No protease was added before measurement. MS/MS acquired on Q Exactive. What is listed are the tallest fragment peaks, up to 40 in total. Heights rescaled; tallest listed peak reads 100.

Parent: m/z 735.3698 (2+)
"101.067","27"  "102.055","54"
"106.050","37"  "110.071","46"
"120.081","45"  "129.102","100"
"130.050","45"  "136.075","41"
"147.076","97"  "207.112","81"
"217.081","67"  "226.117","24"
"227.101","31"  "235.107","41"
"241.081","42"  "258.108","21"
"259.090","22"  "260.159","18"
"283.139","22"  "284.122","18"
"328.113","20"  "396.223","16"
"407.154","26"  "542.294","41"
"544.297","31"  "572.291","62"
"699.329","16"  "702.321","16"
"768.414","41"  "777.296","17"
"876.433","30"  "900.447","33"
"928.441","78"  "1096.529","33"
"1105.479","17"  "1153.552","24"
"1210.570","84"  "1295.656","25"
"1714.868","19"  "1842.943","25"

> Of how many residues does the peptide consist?
A total of 15 residues.

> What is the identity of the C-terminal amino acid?
Q, glutamine.

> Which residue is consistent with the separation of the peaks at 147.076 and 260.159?
The residue mass of leucine or isoleucine (L/I) is 113.084, which matches the gap of 113.083.

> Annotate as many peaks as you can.
y(1) 147.076, y(2) 260.159, y(6) 542.294, y(7) 702.321, b(6) 572.291, b(8) 768.414, b(9) 928.441, b(11) 1096.529, b(12) 1153.552, b(13) 1210.570, y(1)-NH3 130.050, a(6) 544.297, a(9) 900.447, int(PAG) 226.117, int(PAGG) 283.139, int(PAGGI) 396.223, immonium F 120.081

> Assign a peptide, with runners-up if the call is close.
RGGPGFPVC(cam)PAGGIQ (confidence 0.99)

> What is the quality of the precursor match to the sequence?
The deviation from the calculated m/z of 735.3695 is +0.4 ppm.

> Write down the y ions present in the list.
y1, y2, y6 and y7.

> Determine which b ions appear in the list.
b6, b8, b9, b11, b12 and b13.

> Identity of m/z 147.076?
mz=147.076; ion=y(1); description=the last residue (Q), charge 1+